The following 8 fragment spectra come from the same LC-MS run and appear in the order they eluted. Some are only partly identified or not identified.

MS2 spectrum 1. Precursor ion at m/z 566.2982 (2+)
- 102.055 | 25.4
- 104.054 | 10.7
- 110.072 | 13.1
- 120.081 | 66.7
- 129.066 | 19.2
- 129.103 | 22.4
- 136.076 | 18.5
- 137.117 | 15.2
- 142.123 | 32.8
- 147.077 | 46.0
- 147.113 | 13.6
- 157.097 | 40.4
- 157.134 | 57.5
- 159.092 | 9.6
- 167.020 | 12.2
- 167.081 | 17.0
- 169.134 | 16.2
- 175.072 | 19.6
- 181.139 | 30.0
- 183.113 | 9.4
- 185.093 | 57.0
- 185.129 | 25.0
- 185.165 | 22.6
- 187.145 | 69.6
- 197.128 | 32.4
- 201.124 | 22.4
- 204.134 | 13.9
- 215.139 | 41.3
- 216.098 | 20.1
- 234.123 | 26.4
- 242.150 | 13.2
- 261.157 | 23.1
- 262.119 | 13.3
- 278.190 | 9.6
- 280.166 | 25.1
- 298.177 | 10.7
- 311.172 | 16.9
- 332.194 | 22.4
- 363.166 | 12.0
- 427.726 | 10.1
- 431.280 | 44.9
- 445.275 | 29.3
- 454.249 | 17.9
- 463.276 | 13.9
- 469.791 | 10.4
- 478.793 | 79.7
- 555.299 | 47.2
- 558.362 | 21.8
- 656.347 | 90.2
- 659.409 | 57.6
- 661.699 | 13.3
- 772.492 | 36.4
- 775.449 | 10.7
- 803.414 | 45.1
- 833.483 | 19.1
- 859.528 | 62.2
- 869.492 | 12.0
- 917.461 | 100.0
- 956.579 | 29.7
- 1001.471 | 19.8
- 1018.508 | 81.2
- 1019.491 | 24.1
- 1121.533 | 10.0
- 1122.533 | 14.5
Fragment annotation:
y7 917.461
y5 656.347
y8 1018.508
a2 187.145
immonium F 120.081
y4 555.299
y6 803.414
b2 215.139
b2-H2O 197.128
y1 181.139
y8-NH3 1001.471
y3 454.249
b3-H2O 311.172
int TNF 363.166
immonium W 159.092
Top candidate: ITNFTTSWR(+6)
Estimated probability: 0.99
Other candidates: none close
Precursor error: +0.2 ppm; Share of listed intensity explained: 36%; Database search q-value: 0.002

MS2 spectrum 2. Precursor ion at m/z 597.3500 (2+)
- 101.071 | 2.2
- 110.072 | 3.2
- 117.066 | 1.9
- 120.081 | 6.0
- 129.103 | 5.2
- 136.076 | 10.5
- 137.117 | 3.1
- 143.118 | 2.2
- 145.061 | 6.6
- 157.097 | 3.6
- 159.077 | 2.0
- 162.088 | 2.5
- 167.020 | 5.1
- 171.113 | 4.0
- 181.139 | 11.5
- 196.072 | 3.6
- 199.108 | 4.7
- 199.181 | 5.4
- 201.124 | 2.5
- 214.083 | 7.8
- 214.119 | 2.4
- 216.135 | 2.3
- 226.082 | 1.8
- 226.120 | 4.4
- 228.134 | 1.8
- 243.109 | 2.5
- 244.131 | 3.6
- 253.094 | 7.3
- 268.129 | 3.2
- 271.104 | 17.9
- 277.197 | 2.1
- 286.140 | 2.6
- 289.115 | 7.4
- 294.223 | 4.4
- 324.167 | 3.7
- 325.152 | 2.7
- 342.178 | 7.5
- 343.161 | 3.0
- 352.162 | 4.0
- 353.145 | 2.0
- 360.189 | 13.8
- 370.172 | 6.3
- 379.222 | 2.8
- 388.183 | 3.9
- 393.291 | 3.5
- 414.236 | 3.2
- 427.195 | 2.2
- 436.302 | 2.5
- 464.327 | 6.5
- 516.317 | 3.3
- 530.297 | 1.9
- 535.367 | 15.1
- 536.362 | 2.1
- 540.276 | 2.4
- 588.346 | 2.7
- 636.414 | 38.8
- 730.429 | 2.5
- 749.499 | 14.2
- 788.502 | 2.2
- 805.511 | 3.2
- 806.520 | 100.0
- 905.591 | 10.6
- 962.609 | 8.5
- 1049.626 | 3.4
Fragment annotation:
y8 806.520
y6 636.414
b4-H2O 271.104
y5 535.367
y7 749.499
a5 360.189
y1 181.139
y9 905.591
y10 962.609
b3-H2O 214.083
b4 289.115
b2 145.061
y4 464.327
b5-H2O 370.172
int GV-CO 129.103
y2 294.223
int SGV-H2O 226.120
int GL 171.113
b5 388.183
int GV 157.097
int SGV 244.131
y3 393.291
y11-H2O 2+ 516.317
parent-H2O 2+ 588.346
b7-H2O 540.276
int GVG 214.119
int GL-CO 143.118
y8-H2O 788.502
b6-H2O 427.195
y2-NH3 277.197
a2 117.066
Top candidate: GSSGVGLTAAVLR(+6)
Estimated probability: 0.99
Other candidates: none close
Precursor error: -1.4 ppm; Share of listed intensity explained: 73%; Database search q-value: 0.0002

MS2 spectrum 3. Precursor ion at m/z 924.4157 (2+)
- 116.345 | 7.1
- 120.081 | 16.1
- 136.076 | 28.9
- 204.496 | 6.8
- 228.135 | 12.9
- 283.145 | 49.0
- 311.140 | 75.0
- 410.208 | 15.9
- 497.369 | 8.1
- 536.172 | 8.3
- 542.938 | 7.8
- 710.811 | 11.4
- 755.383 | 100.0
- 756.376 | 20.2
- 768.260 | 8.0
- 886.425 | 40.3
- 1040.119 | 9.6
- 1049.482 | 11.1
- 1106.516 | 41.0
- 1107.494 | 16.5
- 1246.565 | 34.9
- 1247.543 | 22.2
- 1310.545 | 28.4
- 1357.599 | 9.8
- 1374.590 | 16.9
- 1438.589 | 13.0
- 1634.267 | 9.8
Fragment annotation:
y7 755.383
b2 311.140
a2 283.145
y10 1106.516
y8 886.425
y12-CH4SO 1246.565
immonium Y 136.076
immonium F 120.081
b3 410.208
int VQ 228.135
y13-H2O 2+ 710.811
y9 1049.482
Top candidate: YFVQGM(ox)GYMPSASMTR(+6)
Estimated probability: 0.90
Other candidates: none close
Precursor error: +1.1 ppm; Share of listed intensity explained: 69%; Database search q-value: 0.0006

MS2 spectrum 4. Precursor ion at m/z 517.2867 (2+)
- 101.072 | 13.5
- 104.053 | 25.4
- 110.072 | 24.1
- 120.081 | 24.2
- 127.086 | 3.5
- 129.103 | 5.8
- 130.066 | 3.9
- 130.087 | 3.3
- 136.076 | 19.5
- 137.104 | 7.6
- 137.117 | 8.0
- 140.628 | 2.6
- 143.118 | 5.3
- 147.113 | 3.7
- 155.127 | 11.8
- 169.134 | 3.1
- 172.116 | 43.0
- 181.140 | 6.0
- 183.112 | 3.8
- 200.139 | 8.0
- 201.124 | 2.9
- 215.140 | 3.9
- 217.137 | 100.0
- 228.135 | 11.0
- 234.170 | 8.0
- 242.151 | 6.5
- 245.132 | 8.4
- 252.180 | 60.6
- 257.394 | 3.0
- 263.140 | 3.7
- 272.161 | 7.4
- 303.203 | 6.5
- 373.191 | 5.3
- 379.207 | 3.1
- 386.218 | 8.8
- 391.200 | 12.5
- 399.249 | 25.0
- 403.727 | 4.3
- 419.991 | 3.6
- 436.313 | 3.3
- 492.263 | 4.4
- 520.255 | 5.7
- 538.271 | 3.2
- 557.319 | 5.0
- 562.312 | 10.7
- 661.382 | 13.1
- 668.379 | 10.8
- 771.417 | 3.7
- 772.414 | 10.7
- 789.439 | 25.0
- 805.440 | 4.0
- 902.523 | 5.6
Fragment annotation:
a2 217.137
y2 252.180
immonium M 104.053
y3 399.249
y6 789.439
immonium F 120.081
immonium Y 136.076
immonium Q 101.072
y5 661.382
int QVY 391.200
y1 155.127
int QV 228.135
y4 562.312
y6-NH3 772.414
b2 245.132
y2-H2O 234.170
int QV-CO 200.139
y1-H2O 137.117
int IQ 242.151
y7 902.523
b3 373.191
int VY 263.140
int QVYF 538.271
Top candidate: MIQVYFPK(+8)
Estimated probability: 0.99
Other candidates: none close
Precursor error: +3.0 ppm; Share of listed intensity explained: 68%; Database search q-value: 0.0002

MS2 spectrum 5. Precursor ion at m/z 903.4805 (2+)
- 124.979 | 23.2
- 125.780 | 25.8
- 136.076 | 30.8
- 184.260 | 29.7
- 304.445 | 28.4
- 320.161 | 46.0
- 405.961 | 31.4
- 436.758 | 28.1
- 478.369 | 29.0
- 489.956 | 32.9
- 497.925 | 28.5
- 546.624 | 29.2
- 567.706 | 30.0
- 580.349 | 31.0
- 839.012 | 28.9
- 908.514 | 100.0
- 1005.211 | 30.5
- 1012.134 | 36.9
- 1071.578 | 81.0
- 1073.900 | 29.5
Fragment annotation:
y9 908.514
y10 1071.578
b3 320.161
y5 580.349
immonium Y 136.076
Top candidate: VYGAGSSLYGGTITINAR(+6)
Estimated probability: 0.60
Other candidates: none close

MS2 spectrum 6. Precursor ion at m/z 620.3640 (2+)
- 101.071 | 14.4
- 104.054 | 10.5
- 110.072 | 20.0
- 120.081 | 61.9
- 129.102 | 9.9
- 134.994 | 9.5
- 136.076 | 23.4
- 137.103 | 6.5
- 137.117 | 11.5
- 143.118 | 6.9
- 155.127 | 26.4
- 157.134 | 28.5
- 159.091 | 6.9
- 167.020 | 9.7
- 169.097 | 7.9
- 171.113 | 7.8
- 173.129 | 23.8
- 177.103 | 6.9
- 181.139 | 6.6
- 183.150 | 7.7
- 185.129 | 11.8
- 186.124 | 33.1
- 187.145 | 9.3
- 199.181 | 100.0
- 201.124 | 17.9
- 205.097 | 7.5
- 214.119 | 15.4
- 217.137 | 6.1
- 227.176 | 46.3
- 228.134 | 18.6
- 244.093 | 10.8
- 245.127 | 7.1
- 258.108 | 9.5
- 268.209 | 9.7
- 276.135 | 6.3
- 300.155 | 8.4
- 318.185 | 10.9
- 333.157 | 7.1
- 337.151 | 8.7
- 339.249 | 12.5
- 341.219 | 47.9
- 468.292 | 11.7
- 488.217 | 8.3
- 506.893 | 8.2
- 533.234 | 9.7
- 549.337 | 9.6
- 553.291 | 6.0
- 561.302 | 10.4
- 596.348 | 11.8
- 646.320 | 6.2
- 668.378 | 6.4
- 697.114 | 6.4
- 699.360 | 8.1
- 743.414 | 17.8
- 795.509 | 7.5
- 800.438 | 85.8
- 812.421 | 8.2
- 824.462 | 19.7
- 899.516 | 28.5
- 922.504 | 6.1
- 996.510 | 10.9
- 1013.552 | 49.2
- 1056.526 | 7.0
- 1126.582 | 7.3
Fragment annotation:
a2 199.181
y7 800.438
immonium F 120.081
y9 1013.552
b3 341.219
b2 227.176
int NV-CO 186.124
int AL-CO 157.134
y8 899.516
y1 155.127
int LN 228.134
y6 743.414
int NV 214.119
immonium Q 101.071
y3 339.249
int AL 185.129
y5 596.348
y4 468.292
y1-H2O 137.117
y2 268.209
int QE 258.108
int GF 205.097
int GFQ 333.157
int GF-CO 177.103
int FQ 276.135
Top candidate: LLNVGFQEALK(+8)
Estimated probability: 0.99
Other candidates: none close
Precursor error: +1.6 ppm; Share of listed intensity explained: 64%; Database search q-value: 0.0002

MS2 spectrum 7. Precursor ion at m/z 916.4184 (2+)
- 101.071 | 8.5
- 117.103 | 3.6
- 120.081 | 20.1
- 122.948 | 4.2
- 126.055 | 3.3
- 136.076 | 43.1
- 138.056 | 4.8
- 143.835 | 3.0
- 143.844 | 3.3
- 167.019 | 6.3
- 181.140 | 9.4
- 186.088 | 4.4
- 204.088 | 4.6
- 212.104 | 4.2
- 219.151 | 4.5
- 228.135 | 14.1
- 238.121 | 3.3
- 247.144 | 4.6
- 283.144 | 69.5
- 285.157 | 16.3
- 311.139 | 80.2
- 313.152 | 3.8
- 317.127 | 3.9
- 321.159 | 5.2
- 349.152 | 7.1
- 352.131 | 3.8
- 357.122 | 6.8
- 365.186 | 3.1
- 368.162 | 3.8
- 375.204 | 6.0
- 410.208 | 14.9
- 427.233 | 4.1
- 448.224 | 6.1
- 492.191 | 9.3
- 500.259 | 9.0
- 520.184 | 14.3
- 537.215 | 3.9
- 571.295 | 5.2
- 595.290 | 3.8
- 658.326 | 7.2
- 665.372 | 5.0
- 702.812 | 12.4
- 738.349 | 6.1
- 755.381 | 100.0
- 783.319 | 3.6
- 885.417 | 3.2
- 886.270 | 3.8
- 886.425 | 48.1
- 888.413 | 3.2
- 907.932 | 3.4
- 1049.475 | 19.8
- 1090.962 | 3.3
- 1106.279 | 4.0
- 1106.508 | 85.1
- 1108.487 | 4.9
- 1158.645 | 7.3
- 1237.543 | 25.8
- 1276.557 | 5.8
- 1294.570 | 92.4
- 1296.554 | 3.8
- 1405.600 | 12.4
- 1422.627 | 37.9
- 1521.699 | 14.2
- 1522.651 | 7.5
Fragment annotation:
y7 755.381
y12 1294.570
y10 1106.508
b2 311.139
a2 283.144
y8 886.425
immonium Y 136.076
y13 1422.627
y11 1237.543
immonium F 120.081
y9 1049.475
int VQG 285.157
b3 410.208
y14 1521.699
int VQ 228.135
y13-NH3 1405.600
y13-H2O 2+ 702.812
y1 181.140
y4 500.259
immonium Q 101.071
y6 658.326
y7-NH3 738.349
int FVQ 375.204
y12-H2O 1276.557
y5 571.295
int FV 247.144
int FV-CO 219.151
int QG 186.088
int QGM 317.127
b5 595.290
int MGY 352.131
Top candidate: YFVQGMGYMPSASMTR(+6)
Estimated probability: 0.99
Other candidates: none close
Precursor error: +1.3 ppm; Share of listed intensity explained: 83%; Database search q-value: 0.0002

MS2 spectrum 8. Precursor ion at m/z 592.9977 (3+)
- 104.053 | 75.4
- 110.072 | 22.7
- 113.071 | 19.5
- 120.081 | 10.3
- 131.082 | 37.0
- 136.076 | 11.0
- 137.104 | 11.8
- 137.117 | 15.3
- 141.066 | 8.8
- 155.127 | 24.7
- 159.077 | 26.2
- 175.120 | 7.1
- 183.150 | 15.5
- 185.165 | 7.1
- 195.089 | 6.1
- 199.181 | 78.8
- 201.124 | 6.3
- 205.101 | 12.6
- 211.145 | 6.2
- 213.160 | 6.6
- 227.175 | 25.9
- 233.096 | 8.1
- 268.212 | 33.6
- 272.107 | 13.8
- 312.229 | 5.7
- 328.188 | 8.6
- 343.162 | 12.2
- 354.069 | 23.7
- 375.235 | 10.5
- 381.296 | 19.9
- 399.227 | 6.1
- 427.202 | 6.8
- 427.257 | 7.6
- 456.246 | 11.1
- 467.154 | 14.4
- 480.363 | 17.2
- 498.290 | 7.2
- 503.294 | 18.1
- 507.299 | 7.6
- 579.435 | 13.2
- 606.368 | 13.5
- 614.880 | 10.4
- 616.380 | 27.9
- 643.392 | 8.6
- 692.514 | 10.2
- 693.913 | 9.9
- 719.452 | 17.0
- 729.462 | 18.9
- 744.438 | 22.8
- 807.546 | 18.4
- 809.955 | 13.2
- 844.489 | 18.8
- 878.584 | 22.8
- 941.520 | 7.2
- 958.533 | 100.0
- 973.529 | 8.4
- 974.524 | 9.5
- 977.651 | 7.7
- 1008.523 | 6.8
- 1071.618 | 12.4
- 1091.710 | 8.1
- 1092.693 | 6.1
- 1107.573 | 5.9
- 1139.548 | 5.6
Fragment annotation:
int IL-CO 199.181
immonium M 104.053
a2 131.082
y2 268.212
b2 159.077
int IL 227.175
y1 155.127
y14 2+ 744.438
y8 878.584
immonium H 110.072
y3 381.296
y7 807.546
y4 480.363
y1-H2O 137.117
b3-H2O 272.107
y11-NH3 2+ 606.368
y15 2+ 809.955
y5 579.435
int TM-CO 205.101
y11 2+ 614.880
y6 692.514
y13 2+ 693.913
b2-H2O 141.066
int DLV 328.188
y12 2+ 643.392
int TM 233.096
y9 977.651
int DLVV 427.257
int LV-CO 185.165
int LV 213.160
int VADL 399.227
int GH 195.089
int LVV 312.229
Top candidate: GTMTTGHNVADLVVILK(+8)
Estimated probability: 0.99
Other candidates: none close
Precursor error: +1.0 ppm; Share of listed intensity explained: 58%; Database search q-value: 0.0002

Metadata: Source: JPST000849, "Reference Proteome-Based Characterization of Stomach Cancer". organism=Homo sapiens. Digestion was done with trypsin. Setup: Q Exactive, HCD.